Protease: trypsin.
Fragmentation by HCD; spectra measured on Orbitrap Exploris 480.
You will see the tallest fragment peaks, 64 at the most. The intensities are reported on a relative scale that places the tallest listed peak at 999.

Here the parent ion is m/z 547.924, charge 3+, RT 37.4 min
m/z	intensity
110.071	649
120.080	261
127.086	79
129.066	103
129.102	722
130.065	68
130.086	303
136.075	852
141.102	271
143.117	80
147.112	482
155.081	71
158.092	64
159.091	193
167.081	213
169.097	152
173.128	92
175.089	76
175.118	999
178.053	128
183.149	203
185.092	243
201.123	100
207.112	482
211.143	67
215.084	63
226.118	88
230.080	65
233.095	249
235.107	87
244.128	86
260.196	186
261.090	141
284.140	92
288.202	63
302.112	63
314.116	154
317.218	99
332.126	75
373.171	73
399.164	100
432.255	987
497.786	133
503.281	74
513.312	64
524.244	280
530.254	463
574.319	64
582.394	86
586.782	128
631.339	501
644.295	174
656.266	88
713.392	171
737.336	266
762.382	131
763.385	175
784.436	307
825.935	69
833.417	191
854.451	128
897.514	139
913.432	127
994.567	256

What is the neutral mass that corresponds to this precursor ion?
Computed: 1640.750 Da. Method: (m/z − 1.00728) × 3.

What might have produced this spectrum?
{"APWDMKEEEHEIK": 0.99}

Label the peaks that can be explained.
y1 147.112; y2 260.196; y7 913.432; y9^2 586.782; y10^2 644.295; y11^2 737.336; y12^3 524.244; b2 169.097; y1-H2O 129.102; y1-NH3 130.086; a2 141.102; internal-PWD 399.164; H immonium 110.071; W immonium 159.091